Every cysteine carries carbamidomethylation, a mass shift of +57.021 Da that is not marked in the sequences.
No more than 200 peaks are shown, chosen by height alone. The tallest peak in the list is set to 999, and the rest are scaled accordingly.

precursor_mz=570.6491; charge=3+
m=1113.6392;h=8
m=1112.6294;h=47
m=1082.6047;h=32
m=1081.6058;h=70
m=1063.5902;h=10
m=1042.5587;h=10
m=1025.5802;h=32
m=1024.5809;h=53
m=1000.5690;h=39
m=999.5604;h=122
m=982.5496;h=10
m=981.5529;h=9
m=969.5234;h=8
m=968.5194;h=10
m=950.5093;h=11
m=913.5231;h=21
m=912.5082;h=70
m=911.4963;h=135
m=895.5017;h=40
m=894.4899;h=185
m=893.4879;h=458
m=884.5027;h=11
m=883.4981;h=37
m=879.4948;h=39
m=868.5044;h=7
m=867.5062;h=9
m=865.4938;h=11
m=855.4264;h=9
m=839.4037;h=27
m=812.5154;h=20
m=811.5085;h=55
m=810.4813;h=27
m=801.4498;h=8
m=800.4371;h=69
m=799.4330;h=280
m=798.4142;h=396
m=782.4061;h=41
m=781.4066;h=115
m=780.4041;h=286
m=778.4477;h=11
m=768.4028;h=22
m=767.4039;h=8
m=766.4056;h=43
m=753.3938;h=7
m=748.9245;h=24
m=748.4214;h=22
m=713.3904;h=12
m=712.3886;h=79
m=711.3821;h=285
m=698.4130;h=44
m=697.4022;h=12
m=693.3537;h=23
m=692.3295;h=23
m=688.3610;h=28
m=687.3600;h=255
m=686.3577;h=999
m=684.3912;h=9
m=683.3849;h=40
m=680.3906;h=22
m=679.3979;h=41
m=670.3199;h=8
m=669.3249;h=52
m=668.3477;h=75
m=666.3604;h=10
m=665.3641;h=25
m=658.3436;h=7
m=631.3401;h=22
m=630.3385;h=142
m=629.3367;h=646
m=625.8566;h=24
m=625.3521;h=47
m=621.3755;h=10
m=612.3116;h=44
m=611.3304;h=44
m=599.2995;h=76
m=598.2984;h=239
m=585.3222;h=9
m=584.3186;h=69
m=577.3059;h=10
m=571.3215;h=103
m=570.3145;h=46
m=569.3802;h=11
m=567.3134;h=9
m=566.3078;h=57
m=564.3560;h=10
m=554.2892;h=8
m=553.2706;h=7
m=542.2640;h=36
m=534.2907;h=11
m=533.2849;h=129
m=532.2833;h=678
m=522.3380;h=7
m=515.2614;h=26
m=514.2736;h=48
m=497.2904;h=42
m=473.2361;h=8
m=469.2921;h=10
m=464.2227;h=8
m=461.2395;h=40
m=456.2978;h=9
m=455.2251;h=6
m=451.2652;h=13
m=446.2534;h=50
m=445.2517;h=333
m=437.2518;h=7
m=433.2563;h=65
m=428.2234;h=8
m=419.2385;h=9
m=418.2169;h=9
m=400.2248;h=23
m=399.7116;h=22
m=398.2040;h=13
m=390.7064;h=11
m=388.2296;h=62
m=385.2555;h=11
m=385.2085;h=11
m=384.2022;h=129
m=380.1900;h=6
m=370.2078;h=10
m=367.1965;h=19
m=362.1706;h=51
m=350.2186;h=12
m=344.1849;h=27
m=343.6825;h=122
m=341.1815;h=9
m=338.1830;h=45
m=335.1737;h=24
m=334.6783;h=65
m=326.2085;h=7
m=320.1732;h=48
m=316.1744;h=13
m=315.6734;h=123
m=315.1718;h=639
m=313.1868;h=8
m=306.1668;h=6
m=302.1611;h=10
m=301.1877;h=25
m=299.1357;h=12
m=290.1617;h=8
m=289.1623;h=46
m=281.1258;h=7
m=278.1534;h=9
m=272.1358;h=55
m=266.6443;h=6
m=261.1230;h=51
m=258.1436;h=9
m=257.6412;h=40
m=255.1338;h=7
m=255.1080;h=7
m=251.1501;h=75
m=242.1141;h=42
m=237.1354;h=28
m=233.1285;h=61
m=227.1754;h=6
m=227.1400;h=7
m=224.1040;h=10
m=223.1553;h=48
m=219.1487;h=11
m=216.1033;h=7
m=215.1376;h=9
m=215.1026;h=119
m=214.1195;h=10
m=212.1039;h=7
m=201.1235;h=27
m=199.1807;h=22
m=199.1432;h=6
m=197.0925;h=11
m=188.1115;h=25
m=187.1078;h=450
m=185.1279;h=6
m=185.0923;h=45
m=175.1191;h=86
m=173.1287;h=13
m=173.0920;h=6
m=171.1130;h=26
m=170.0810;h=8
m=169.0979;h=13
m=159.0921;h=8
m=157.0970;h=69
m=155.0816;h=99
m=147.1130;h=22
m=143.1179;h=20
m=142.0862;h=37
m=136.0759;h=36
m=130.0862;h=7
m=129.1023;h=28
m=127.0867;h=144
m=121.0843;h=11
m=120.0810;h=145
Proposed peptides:
  DVFVHISILGPSGVNR [secure, 99%]
Elemental formula: C77H124N22O22 | Share of listed intensity explained: 82% | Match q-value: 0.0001 | Measured neutral mass: 1708.925 Da
Fragment matches: 120.0810 [imm. F] | 121.0843 [imm. F M+1] | 127.0867 [internal-GP-CO] | 129.1023 [internal-GV-CO] | 143.1179 [internal-LG-CO] | 155.0816 [internal-GP] | 157.0970 [internal-GV] | 171.1130 [internal-LG] | 173.1287 [internal-IS-CO] | 175.1191 [y1] | 185.0923 [internal-PS] | 187.1078 [a2] | 188.1115 [a2 M+1] | 197.0925 [b2-H2O] | 199.1807 [internal-IL-CO] | 201.1235 [internal-IS] | 214.1195 [internal-VN] | 215.1026 [b2] | 216.1033 [b2 M+1] | 223.1553 [internal-HI-CO] | 224.1040 [internal-GPS-H2O] | 227.1754 [internal-IL] | 237.1354 [internal-VH] | 242.1141 [internal-GPS] | 251.1501 [internal-HI] | 257.6412 [y5-H2O^2+] | 258.1436 [y5-H2O^2+ M+1] | 266.6443 [y5^2+] | 272.1358 [y2-NH3] | 289.1623 [y2] | 299.1357 [internal-GPSG] | 306.1668 [y6-H2O^2+] | 315.1718 [y6^2+] | 315.6734 [y6^2+ M+1] | 316.1744 [y6^2+ M+2] | 320.1732 [internal-HIS-H2O] | 334.6783 [y7-H2O^2+] | 338.1830 [internal-HIS] | 341.1815 [internal-PSGV] | 343.6825 [y7^2+] | 344.1849 [y7^2+ M+1] | 350.2186 [internal-VHI] | 362.1706 [b3] | 384.2022 [internal-FVH] | 385.2085 [internal-FVH M+1] | 388.2296 [y3] | 390.7064 [b7-H2O^2+] | 399.7116 [b7^2+] | 400.2248 [y8^2+] | 428.2234 [y4-NH3] | 437.2518 [internal-VHIS] | 445.2517 [y4] | 446.2534 [y4 M+1] | 451.2652 [internal-HISI] | 455.2251 [internal-PSGVN] | 461.2395 [b4] | 497.2904 [internal-FVHI] | 514.2736 [y5-H2O] | 515.2614 [y5-NH3] | 532.2833 [y5] | 533.2849 [y5 M+1] | 534.2907 [y5 M+2] | 598.2984 [b5] | 599.2995 [b5 M+1] | 611.3304 [y6-H2O] | 612.3116 [y6-NH3] | 625.3521 [y12^2+] | 625.8566 [y12^2+ M+1] | 629.3367 [y6] | 630.3385 [y6 M+1] | 631.3401 [y6 M+2] | 668.3477 [y7-H2O] | 669.3249 [y7-NH3] | 683.3849 [a6] | 684.3912 [a6 M+1] | 686.3577 [y7] | 687.3600 [y7 M+1] | 688.3610 [y7 M+2] | 711.3821 [b6] | 712.3886 [b6 M+1] | 713.3904 [b6 M+2] | 748.4214 [y14^2+] | 748.9245 [y14^2+ M+1] | 780.4041 [b7-H2O] | 781.4066 [b7-H2O M+1] | 782.4061 [b7-H2O M+2] | 798.4142 [b7] | 883.4981 [a8] | 884.5027 [a8 M+1] | 893.4879 [b8-H2O] | 894.4899 [b8-H2O M+1] | 911.4963 [b8] | 981.5529 [y10-H2O] | 982.5496 [y10-H2O M+1] | 999.5604 [y10] | 1000.5690 [y10 M+1] | 1024.5809 [b9] | 1025.5802 [b9 M+1] | 1063.5902 [b10-H2O] | 1081.6058 [b10] | 1082.6047 [b10 M+1]

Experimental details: Taxonomy: Methylocystis hydrogenophila. Sample conditions: strain: SC2; material: cells. Protease for the digest: trypsin. For these measurements the instrument was Q Exactive.